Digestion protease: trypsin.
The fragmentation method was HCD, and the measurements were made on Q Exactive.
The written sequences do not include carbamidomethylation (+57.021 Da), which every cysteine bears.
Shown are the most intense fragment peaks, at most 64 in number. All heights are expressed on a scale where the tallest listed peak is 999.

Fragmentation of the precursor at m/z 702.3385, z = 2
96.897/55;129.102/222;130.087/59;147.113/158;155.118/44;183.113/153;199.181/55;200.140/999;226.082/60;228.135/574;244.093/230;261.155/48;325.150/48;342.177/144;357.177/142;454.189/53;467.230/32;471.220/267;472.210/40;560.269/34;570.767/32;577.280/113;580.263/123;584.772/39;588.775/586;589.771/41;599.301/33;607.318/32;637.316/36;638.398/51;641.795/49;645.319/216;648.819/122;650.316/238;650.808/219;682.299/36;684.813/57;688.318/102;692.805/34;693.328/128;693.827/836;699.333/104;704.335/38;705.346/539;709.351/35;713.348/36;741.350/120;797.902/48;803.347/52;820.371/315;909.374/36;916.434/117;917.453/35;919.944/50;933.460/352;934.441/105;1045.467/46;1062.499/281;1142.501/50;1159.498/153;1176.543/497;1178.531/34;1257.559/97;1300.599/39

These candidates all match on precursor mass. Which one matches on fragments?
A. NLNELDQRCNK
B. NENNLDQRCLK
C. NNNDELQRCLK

It is A, NLNELDQRCNK.

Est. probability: 0.99
Peaks accounted for: y1 at 147.113 | y2 at 261.155 | y5 at 705.346 | y6 at 820.371 | y7 at 933.460 | y7++ at 467.230 | y8 at 1062.499 | y9 at 1176.543 | y9++ at 588.775 | y10++ at 645.319 | b2 at 228.135 | b3 at 342.177 | b4 at 471.220 | b6 at 699.333 | b10 at 1257.559 | y1-H2O at 129.102 | y1-NH3 at 130.087 | y5-NH3 at 688.318 | y6-NH3 at 803.347 | y7-NH3 at 916.434 | y8-NH3 at 1045.467 | y9-NH3++ at 580.263 | b3-NH3 at 325.150 | b4-NH3 at 454.189 | b6-NH3 at 682.299 | a2 at 200.140 | precursor-H2O++ at 693.328 | precursor-NH3++ at 693.827 | internal NE-H2O at 226.082 | internal NE at 244.093 | internal LNE at 357.177